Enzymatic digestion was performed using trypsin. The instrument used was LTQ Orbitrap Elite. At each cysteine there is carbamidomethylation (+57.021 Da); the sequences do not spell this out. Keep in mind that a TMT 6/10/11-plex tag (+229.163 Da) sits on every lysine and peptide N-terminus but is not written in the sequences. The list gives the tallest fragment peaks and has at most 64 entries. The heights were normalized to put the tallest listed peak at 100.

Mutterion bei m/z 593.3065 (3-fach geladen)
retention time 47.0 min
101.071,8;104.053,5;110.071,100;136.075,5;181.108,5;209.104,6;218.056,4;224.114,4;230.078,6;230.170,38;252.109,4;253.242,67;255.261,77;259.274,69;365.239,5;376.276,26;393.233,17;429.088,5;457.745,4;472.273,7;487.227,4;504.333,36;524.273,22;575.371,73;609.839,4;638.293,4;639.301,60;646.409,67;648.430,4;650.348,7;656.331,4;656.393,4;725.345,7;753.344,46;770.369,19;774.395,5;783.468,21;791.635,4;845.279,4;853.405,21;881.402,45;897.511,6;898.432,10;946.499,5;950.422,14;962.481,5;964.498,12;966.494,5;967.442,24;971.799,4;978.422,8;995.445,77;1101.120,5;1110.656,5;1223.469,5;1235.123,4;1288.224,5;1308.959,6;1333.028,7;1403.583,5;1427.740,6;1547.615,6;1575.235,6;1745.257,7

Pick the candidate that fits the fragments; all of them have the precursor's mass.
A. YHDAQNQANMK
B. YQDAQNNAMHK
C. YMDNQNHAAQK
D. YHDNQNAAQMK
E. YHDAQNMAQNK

YMDNQNHAAQK, option C.

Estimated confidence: firm, 99%
Peak labels: imm(H) (110.071); b6 (995.445); y3 (575.371); y4 (646.409); b3 (639.301); b4 (753.344); b5 (881.402); tag ion (230.170); y2 (504.333); y1 (376.276); b2 (524.273); y5 (783.468); a5 (853.405); b1 (393.233); b6-NH3 (978.422); imm(Q) (101.071); a4 (725.345); y6 (897.511); int(DN) (230.078); int(HA) (209.104); a1 (365.239); int(HA-CO) (181.108); imm(Y) (136.075); imm(M) (104.053); int(NH) (252.109); int(NH-CO) (224.114)